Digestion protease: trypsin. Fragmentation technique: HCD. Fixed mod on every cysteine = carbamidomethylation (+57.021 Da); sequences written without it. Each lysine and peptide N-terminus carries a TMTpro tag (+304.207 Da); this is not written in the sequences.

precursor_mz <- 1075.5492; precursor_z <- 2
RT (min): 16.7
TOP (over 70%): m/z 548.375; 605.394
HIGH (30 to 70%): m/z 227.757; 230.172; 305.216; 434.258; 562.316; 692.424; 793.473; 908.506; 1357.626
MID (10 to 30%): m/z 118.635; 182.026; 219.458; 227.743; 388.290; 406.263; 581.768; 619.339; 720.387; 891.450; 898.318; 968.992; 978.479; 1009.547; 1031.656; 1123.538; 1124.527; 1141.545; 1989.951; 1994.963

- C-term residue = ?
  Lysine (K).

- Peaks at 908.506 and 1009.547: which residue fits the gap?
  A residue mass of 101.048, that of threonine (T), matches the observed gap of 101.041.

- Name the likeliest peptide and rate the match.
  - EQGTGNSYTDTSGPK | 99%

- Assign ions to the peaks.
  305.216 is intact tag, 406.263 is a1, 434.258 is b1, 548.375 is y2, 562.316 is b2, 605.394 is y3, 619.339 is b3, 692.424 is y4, 720.387 is b4, 793.473 is y5, 891.450 is b6, 908.506 is y6, 978.479 is b7, 1009.547 is y7, 1123.538 is b8-H2O, 1124.527 is b8-NH3, 1141.545 is b8, 1357.626 is b10

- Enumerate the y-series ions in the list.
  y2, y3, y4, y5, y6 and y7.